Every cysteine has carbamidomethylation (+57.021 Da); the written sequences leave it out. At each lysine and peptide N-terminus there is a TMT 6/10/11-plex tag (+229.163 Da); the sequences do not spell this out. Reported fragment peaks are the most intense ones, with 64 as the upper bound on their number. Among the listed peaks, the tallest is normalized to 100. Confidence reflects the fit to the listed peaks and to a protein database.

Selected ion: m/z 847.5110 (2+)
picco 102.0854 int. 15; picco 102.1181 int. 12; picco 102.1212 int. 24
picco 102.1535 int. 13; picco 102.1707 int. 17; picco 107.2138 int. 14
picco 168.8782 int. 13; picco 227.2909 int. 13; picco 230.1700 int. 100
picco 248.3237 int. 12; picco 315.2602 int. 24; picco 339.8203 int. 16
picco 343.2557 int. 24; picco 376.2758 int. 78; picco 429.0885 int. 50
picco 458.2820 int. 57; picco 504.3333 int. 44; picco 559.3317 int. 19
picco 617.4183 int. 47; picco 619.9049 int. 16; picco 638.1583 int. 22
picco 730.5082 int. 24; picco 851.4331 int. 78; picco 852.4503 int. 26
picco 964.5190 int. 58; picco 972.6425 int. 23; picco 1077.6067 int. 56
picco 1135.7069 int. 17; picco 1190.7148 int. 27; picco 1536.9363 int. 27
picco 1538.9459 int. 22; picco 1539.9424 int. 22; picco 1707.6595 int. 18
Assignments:
376.2758 → y1 +K
504.3333 → y2 +Q
617.4183 → y3 +I
730.5082 → y4 +L
972.6425 → y6 +EI
1135.7069 → y7 +Y
343.2557 → b1 +L
458.2820 → b2 +D
559.3317 → b3 +T
851.4331 → b5 +YE
964.5190 → b6 +I
1077.6067 → b7 +L
315.2602 → a1
230.1700 → whole tag
Shortlist: {"LDTYEILIQK": 0.99}
Mods: only the fixed ones | Calculated mass: 1693.0068 Da | Bond coverage: 9 of 9 | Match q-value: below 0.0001 | Species: Rattus norvegicus | Measured neutral mass: 1693.007 Da

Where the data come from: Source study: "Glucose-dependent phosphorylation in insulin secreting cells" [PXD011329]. Sample organism: Rattus norvegicus. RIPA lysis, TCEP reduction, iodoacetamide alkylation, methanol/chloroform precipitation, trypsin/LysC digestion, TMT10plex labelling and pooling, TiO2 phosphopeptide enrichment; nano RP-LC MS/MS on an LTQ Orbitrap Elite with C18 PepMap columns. Recorded for this sample: strain: INS-1E; material: cell lysate; medium: Krebs-Ringer bicarbonate HEPES buffer; multiplexed conditions: high glucose 16.7 mM and low glucose 2.5 mM at 5, 30 and 60 min. Proteins were proteolysed with trypsin. For these measurements the instrument was LTQ Orbitrap Elite.